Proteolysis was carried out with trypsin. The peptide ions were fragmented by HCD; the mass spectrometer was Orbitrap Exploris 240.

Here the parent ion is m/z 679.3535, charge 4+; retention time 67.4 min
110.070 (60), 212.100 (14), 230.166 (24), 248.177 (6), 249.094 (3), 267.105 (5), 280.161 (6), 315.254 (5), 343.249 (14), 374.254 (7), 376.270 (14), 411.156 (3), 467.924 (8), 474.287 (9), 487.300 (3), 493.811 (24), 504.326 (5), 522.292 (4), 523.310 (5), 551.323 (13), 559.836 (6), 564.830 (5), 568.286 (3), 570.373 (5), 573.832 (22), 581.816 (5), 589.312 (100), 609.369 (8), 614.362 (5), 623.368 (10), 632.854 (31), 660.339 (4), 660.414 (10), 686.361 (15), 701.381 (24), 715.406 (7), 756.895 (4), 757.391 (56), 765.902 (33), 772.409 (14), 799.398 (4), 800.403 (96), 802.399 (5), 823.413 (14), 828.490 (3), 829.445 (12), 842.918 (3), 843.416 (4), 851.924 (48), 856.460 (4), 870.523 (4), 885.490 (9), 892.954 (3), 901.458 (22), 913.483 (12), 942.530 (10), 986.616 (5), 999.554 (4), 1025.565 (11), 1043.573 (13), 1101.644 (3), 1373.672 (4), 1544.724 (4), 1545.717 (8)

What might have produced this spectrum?
[+229.1629]-IMDPNIVGN[+0.9840]EHYDVARGVQK[+229.1629], probability 98%

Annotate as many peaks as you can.
- 110.070: imm(H)
- 212.100: internal PN
- 230.166: tag ion
- 249.094: internal EH-H2O
- 267.105: internal EH
- 315.254: a1+
- 343.249: b1+
- 376.270: y1+
- 467.924: y10+++
- 474.287: b2+
- 487.300: y2-NH3+
- 493.811: y7++
- 504.326: y2+
- 551.323: y8++
- 568.286: y13+++
- 589.312: b3+
- 632.854: y9++
- 660.414: y4+
- 686.361: b4+
- 701.381: y10++
- 756.895: y11-H2O++
- 757.391: y11-NH3++
- 765.902: y11++
- 772.409: a5+
- 800.403: b5+
- 823.413: y12++
- 842.918: y13-H2O++
- 843.416: y13-NH3++
- 851.924: y13++
- 870.523: y6-NH3+
- 885.490: a6+
- 901.458: y14++
- 913.483: b6+
- 986.616: y7+
- 1101.644: y8+

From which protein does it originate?
ATP synthase F(1) complex catalytic subunit beta, mitochondrial (Atp5f1b, P56480), residues 407 to 426.